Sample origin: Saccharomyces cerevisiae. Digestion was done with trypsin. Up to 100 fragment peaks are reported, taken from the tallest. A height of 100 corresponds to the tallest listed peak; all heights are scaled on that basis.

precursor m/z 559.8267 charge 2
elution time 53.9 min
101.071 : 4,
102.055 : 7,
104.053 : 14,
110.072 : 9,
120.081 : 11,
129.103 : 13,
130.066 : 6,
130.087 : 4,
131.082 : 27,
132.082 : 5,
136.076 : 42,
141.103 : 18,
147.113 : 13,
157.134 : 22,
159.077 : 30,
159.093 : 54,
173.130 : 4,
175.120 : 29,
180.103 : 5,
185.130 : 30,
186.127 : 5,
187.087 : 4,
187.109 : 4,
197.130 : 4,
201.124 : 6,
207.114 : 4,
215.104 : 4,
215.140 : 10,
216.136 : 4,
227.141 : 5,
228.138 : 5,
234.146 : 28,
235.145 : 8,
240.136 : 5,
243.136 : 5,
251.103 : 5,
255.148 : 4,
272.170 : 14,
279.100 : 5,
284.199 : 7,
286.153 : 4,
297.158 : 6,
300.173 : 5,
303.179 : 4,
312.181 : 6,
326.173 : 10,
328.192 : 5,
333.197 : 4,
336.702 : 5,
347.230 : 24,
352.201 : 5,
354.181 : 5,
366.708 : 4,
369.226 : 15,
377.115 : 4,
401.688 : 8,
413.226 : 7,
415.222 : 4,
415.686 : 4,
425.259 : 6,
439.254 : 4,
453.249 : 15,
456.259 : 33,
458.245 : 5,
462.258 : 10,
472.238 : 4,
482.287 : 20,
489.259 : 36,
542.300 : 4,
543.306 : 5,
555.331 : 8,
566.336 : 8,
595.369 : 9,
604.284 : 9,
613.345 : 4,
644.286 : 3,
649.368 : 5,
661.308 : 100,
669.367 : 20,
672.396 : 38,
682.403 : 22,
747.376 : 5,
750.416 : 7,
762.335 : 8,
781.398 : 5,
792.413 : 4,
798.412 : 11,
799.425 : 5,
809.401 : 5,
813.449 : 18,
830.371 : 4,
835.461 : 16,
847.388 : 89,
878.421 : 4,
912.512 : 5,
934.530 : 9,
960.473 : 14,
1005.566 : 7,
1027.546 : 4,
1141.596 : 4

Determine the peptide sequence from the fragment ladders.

The neutral mass of the precursor (m/z 559.8267, 2+) is 1117.639 Da.

Start at 19.018 (water plus a proton) and follow the y series from the C-terminus:
y1 147.113: +128.095 = K
y2 234.146: +87.033 = S
y3 347.230: +113.084 = L/I
y4 462.258: +115.028 = D
y6 672.396: +210.138 = perhaps L/I + P (order unknown)
y7 835.461: +163.065 = Y
y8 934.530: +99.069 = V
y9 1005.566: +71.036 = A
Step from the last y ion to MH+: 113.08 = L/I

Reading the b ions from the N-terminus, with a proton (1.007) as the start:
b2 185.130: +184.123 = perhaps A + L/I (order unknown)
b3 284.199: +99.069 = V

Partial sequence: LAVY(210.138 Da)DLSK. L is written for L/I.

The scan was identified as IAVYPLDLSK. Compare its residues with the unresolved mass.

210.138: PL, 210.137 by calculation
Whole peptide: calculated 1117.638 Da, measured 1117.639.

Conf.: 0.99
Peak annotations: 129.103 y1-H2O, 130.087 y1-NH3, 136.076 imm Y, 147.113 y1, 157.134 a2, 185.130 b2, 216.136 y2-H2O, 234.146 y2, 284.199 b3, 326.173 int PLD, 328.192 y6-NH3(2+), 336.702 y6(2+), 347.230 y3, 439.254 int PLDL, 462.258 y4, 672.396 y6, 835.461 y7, 934.530 y8, 1005.566 y9